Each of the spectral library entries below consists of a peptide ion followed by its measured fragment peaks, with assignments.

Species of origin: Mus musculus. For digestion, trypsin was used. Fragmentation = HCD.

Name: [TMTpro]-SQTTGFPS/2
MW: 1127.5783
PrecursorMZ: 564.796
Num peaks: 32
120.081 39 immonium F
136.076 1
177.102 2
185.092 3 y(2)-18
203.102 100 y(2)
302.174 1
305.214 1 whole tag
330.685 2
343.693 9
350.171 2 y(3)
352.699 4
359.196 2
372.204 2
381.209 6
392.246 4 b(1)
451.320 2
502.294 1 b(2)-18
520.305 7 b(2)
603.342 2 b(3)-18
621.353 7 b(3)
678.372 1
694.405 1 a(4)
704.390 2 b(4)-18
722.400 10 b(4)
735.394 3
751.427 2 a(5)
761.411 7 b(5)-18
779.421 58 b(5)
880.484 1
898.495 36 a(6)
908.480 2 b(6)-18
926.489 52 b(6)
Certainty: 0.99

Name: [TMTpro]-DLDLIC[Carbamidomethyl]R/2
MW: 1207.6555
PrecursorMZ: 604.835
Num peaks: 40
120.081 9
150.127 14
175.119 30 y(1)
210.160 76
230.170 11
265.155 8
305.214 11 whole tag
318.123 24 y(2)-17
335.149 7 y(2)
420.241 20 b(1)
451.320 38
479.251 9
507.339 7
508.342 7
559.330 10
561.318 97 y(4)
564.404 8
574.823 11
589.856 22
634.337 17
648.352 77 b(3)
671.402 9
694.407 7
761.436 39 b(4)
786.430 8
789.428 61 y(6)
825.955 11
826.454 28
874.521 31 b(5)
971.529 23
972.531 23
1030.501 8
1031.498 11
1046.535 8
1047.526 55
1048.526 100
1050.536 42
1051.536 63
1053.544 55
1077.525 9
Certainty: 0.98

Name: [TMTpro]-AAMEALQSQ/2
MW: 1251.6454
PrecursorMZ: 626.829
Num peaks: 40
147.076 28 y(1)
177.087 5
198.087 7
199.071 8
201.123 5
216.098 11 y(2)-18
217.082 13 y(2)-17
234.108 37 y(2)
242.150 5 internal LQ
326.146 3
327.130 7
344.156 11 y(3)-18
345.141 3 y(3)-17
354.189 9
359.688 10
362.167 3 y(3)
376.251 8 b(1)
389.708 6
416.710 7
425.716 3
447.289 15 b(2)
482.257 10
507.274 6
578.329 20 b(3)
635.331 14
674.416 5
679.377 3 a(4)
707.372 55 b(4)
718.369 7
736.379 9
750.414 4 a(5)
778.409 100 b(5)
850.422 48
863.499 6 a(6)
891.493 44 b(6)
908.520 6
935.509 3
963.506 16
1019.551 24 b(7)
1106.580 3 b(8)
Certainty: 0.99

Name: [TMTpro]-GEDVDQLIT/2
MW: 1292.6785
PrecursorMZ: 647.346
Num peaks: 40
166.086 4
184.112 5
199.180 4 internal LI-28
215.102 8 internal DV
215.139 3 y(2)-18
226.082 3
227.175 2 internal LI
233.149 8 y(2)
244.093 26 internal DQ
303.656 2
330.129 2 internal DVD
339.193 2
353.190 13
362.235 2 b(1)
410.704 14
419.216 2
451.320 8
474.733 3
491.278 8 b(2)
531.275 6
580.362 6
588.294 2 b(3)-18
606.305 60 b(3)
615.340 4
638.383 3
677.379 2 a(4)
693.446 3
694.450 3
695.390 3
705.373 59 b(4)
709.435 3
710.438 3
765.486 3
820.400 43 b(5)
837.427 4
853.456 2
920.465 6 a(6)
948.458 100 b(6)
1033.548 4 a(7)
1061.542 32 b(7)
Certainty: 0.99

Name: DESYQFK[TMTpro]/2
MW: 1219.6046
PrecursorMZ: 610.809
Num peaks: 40
120.081 3 immonium F
136.076 34 immonium Y
181.061 4
181.097 5
199.071 3
217.082 18 a(2)
223.107 24 internal SY-28
227.066 2 b(2)-18
230.170 3
231.113 6
245.077 35 b(2)
251.102 8 internal SY
259.107 2
268.129 2
292.129 10 internal YQ
296.088 4
301.114 2
304.114 2 a(3)
305.214 3 whole tag
314.098 38 b(3)-18
332.109 24 b(3)
354.722 12
362.134 2
363.727 2
379.161 5 internal SYQ
388.288 2
390.129 2
449.166 5
451.320 68 y(1)
477.161 9 b(4)-18
495.171 2 b(4)
598.388 100 y(2)
623.230 2 b(5)
678.447 2
708.436 6 y(3)-18
709.420 31 y(3)-17
726.446 41 y(3)
807.490 2
889.510 9 y(4)
976.542 5 y(5)
Certainty: 0.99